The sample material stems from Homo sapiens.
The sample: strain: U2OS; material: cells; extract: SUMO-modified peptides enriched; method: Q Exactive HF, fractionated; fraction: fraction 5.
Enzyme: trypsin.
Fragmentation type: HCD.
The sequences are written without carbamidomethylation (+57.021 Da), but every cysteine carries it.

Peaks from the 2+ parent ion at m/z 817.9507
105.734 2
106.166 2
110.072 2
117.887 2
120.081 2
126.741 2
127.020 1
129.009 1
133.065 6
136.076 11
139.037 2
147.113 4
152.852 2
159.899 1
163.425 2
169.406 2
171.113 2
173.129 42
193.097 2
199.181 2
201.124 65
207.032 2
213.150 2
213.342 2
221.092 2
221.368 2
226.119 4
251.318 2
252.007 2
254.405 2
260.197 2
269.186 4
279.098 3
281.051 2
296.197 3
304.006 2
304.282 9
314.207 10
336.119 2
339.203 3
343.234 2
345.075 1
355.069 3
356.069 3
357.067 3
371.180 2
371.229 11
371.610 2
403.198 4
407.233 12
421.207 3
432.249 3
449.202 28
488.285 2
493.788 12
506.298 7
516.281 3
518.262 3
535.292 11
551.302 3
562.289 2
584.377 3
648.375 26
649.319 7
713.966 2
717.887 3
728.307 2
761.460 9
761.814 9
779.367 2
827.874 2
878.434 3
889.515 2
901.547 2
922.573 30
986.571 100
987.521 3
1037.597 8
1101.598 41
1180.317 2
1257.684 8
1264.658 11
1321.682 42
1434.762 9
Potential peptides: {"SLLGYDPQILQM[Oxidation]LK": "99%"}
Elemental formula: C74H123N17O22S
Monoisotopic mass: 1633.8749 Da
Error: +7.3 ppm
Explained intensity: 82%
Protein match: Fibrinogen silencer-binding protein (FSBP, O95073)
Observed mass: 1633.887 Da
Peaks accounted for: {"immonium Y": 136.076, "y1": 147.113, "int(LG)": 171.113, "a2": 173.129, "int(GY-CO)": 193.097, "b2": 201.124, "int(GY)": 221.092, "int(PQ)": 226.119, "y2": 260.197, "int(YD)": 279.098, "b3-H2O": 296.197, "b3": 314.207, "int(GYD)": 336.119, "int(PQI)": 339.203, "a4": 343.234, "b4": 371.229, "y3": 407.233, "int(LGYD)": 449.202, "y8²⁺": 493.788, "b5-H2O": 516.281, "y4-NH3": 518.262, "y4": 535.292, "y9²⁺": 551.302, "y5-CH4SO": 584.377, "y5": 648.375, "b6": 649.319, "y12²⁺": 717.887, "y6": 761.460, "y7": 889.515, "y8-CH4SO": 922.573, "y8": 986.571, "b9": 987.521, "y9-CH4SO": 1037.597, "y9": 1101.598, "y11-CH4SO": 1257.684, "y10": 1264.658, "y11": 1321.682, "y12": 1434.762}